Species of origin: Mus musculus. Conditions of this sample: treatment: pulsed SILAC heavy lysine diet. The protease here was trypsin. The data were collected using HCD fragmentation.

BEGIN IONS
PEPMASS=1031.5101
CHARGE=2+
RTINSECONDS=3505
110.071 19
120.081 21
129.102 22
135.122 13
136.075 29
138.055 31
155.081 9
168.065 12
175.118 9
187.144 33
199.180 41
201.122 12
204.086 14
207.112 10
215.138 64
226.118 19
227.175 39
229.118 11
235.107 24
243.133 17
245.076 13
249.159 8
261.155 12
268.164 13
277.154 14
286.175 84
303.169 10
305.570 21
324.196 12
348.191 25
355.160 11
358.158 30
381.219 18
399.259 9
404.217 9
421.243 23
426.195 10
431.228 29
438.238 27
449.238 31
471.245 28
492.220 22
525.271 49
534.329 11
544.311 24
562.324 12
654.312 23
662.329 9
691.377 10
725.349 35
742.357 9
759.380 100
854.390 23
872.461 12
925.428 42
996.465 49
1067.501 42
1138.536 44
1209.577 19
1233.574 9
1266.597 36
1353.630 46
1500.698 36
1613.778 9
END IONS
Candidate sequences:
  TLAYLFSGAAAAAEAESGGGGGK(+6.02), almost certain
Modified residues: a heavy SILAC label on K23 | Molecular formula: C83[13C]6H138N24O32 | Precursor mass error: -2.6 ppm | Intensity explained: 63% | Bonds covered: 18 of 22 | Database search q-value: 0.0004 | Measured neutral mass: 2061.006 Da
Explained peaks:
- immonium F, 120.081
- y1-H2O, 135.122
- immonium Y, 136.075
- a2, 187.144
- int(AY-CO), 207.112
- b2, 215.138
- int(AY), 235.107
- int(YL-CO), 249.159
- b3-H2O, 268.164
- int(YL), 277.154
- b3, 286.175
- y4, 324.196
- int(LAY), 348.191
- y5, 381.219
- a4, 421.243
- b4-H2O, 431.228
- y6, 438.238
- b4, 449.238
- y7, 525.271
- a5, 534.329
- b5-H2O, 544.311
- b5, 562.324
- y8, 654.312
- b6-H2O, 691.377
- y9, 725.349
- y10, 854.390
- y11, 925.428
- y12, 996.465
- y13, 1067.501
- y14, 1138.536
- y15, 1209.577
- y16, 1266.597
- y17, 1353.630
- y18, 1500.698
- y19, 1613.778